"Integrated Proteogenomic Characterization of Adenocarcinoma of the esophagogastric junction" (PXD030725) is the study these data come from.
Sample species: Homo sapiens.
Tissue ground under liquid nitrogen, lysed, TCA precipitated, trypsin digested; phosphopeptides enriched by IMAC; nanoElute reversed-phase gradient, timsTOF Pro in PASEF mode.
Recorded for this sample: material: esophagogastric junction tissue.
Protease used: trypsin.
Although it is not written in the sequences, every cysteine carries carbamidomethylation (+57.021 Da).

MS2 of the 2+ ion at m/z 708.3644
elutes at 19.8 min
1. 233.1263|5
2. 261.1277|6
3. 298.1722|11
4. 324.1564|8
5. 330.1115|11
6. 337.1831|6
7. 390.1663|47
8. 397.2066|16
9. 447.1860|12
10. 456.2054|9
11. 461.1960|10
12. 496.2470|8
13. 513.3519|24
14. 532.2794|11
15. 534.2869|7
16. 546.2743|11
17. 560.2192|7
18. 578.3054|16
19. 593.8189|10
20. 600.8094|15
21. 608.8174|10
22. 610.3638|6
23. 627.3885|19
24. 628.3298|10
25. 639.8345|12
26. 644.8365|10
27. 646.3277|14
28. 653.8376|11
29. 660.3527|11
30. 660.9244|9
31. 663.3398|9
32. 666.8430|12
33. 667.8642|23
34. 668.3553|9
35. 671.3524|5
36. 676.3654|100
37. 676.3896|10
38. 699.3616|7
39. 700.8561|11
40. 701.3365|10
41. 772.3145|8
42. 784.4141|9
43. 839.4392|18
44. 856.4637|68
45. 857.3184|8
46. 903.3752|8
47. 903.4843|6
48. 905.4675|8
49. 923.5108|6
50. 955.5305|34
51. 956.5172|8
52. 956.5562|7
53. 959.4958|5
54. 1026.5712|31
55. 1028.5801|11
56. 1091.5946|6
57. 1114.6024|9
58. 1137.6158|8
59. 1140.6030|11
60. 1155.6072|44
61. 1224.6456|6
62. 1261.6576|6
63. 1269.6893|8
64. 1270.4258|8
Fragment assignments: 513.3519: y4 | 627.3885: y5 +N | 856.4637: y7 +DN | 955.5305: y8 +V | 1026.5712: y9 +A | 1155.6072: y10 +E | 578.3054: y10^2 | 261.1277: b2 +M[Oxidation]I | 390.1663: b3 +E | 903.3752: b8 | 610.3638: y5-NH3 | 839.4392: y7-NH3 | 1137.6158: y10-H2O | 397.2066: b4-CH4SO | 772.3145: b7-NH3 | 676.3654: prec-CH4SO^2 | 699.3616: prec-H2O^2
Best match: M[Oxidation]IEAVDNNLRPK [near certain, 99%]
Formula: C59H102N18O20S; Calculated mass: 1414.7238 Da; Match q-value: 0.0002; Observed mass: 1414.714 Da; Stretches of unproven order: M1-I2, D6-N7, L9-K12